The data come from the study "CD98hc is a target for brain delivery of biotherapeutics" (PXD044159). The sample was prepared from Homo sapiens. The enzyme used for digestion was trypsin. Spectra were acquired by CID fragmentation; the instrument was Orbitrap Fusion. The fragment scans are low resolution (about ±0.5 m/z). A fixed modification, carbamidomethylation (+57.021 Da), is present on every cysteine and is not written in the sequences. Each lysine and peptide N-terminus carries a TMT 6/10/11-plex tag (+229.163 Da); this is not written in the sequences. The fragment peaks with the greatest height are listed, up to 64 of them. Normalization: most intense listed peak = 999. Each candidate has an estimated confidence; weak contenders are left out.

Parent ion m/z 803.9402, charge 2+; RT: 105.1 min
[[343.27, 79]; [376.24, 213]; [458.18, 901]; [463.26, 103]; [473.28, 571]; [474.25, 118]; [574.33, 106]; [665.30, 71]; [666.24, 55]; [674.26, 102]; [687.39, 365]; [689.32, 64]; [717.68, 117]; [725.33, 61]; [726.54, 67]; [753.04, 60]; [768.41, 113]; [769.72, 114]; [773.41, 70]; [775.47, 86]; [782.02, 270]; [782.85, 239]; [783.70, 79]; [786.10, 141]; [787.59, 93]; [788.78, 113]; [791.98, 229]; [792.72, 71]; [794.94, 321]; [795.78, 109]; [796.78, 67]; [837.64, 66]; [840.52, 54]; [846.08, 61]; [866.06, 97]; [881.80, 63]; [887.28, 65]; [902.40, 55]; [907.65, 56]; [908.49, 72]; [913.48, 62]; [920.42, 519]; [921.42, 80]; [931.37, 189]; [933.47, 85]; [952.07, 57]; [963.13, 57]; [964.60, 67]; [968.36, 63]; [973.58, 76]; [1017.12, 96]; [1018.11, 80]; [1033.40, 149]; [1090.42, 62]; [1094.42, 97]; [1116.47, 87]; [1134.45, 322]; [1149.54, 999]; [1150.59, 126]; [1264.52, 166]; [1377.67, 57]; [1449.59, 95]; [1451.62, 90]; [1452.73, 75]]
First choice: LN(deam)SEMDITPK
Assignment confidence: 0.99
Modified residues: deamidation on N2; Formula: C64[13C]8H121N13[15N]2O23S; Calculated mass: 1605.8690 Da; Explained intensity: 56%; Bonds covered: 7 of 9; Order not shown by the fragments: S3-E4, M5-D6
Annotated peaks:
ion	m/z
y8	1149.54
b2	458.18
y2	473.28
b6	920.42
y4	687.39
b8	1134.45
p-H2O^2	794.94
y1	376.24
y9	1264.52
b7	1033.40
y8 iso1	1150.59
y2 iso1	474.25
y3	574.33
b4	674.26
b8-H2O	1116.47
y6	933.47
b6 iso1	921.42
b1	343.27
b6-H2O	902.40